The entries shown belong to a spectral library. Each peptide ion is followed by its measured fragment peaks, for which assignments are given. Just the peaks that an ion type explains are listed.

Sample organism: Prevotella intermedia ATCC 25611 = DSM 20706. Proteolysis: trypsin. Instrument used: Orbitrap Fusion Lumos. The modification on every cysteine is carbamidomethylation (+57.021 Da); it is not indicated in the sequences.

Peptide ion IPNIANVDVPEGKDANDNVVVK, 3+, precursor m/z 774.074
129.102  999 [y1-H2O];
130.086  271 [y1-NH3];
147.113  618 [y1];
183.149  164 [a2];
186.087  177 [internal-AN];
186.124  217 [internal-GK];
200.139  195 [internal-NI-CO];
211.144  187 [b2];
212.103  985 [internal-PN];
214.118  127 [internal-NV];
227.103  195 [internal-PE];
228.134  207 [internal-NI];
246.181  442 [y2];
325.187  882 [b3];
329.146  254 [internal-NVD];
345.250  206 [y3];
396.225  195 [internal-PNIA];
400.183  365 [internal-ANVD];
410.277  240 [a4];
412.220  239 [internal-PEGK];
438.272  174 [b4];
510.266  130 [internal-PNIAN];
558.362  169 [y5];
692.858  992 [y13(2+)];
736.383  237 [y21(3+)];
742.392  279 [y14(2+)];
837.447  372 [b8];
849.439  168 [y16(2+)];
858.468  256 [y8];
906.463  205 [y17(2+)];
936.511  224 [b9];
941.980  231 [y18(2+)];
942.482  430 [y18(2+) isotope];
973.496  404 [y9];
998.517  128 [y19(2+)];
1055.543  139 [y20(2+)];
1056.043  251 [y20(2+) isotope];
1158.615  230 [y11];
1287.654  144 [y12];
1384.708  888 [y13]
Certainty: high

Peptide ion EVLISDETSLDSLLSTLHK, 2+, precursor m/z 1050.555
110.071  108 [imm(H)];
129.102  310 [y1-H2O];
147.112  256 [y1];
201.123  415 [a2];
229.118  999 [b2];
284.172  432 [y2];
324.191  233 [b3-H2O];
342.202  839 [b3];
397.258  136 [y3];
585.335  293 [y5];
898.536  230 [y8];
1013.564  380 [y9];
1126.644  176 [y10];
1314.726  328 [y12];
1558.783  182 [y14];
1645.833  674 [y15];
1758.924  208 [y16]
Certainty: high